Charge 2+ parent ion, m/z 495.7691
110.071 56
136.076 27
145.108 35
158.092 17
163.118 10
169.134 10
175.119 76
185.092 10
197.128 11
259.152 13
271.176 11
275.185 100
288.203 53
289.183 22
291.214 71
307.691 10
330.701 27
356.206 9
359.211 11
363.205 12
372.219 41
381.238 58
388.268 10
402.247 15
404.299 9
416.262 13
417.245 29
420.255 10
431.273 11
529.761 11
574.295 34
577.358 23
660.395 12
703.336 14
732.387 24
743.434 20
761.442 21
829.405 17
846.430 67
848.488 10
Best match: [iTRAQ4plex]-NSLDELR
Est. probability: 95%
Next best: none found
Formula: C38[13C]3H71N12[15N]O15 | Precursor error: -2.7 ppm | Intensity explained: 30% | From protein: Optic atrophy 3 (Opa3, A0A0U1RPB1) | Location: 147-153 | Taxon: Mus musculus
What each peak is:
175.12 y1
288.20 y2
417.25 y3
732.39 y6
259.15 b1
574.30 b4
703.34 b5
158.09 y1-NH3
271.18 y2-NH3
431.27 a3
145.11 tag ion

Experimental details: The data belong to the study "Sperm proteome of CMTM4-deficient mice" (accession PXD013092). Species of origin: Mus musculus. Sample details: material: sperm; itraq mix: Cmtm4 knockout and wild type. Digestion protease: trypsin. The instrument was Q Exactive.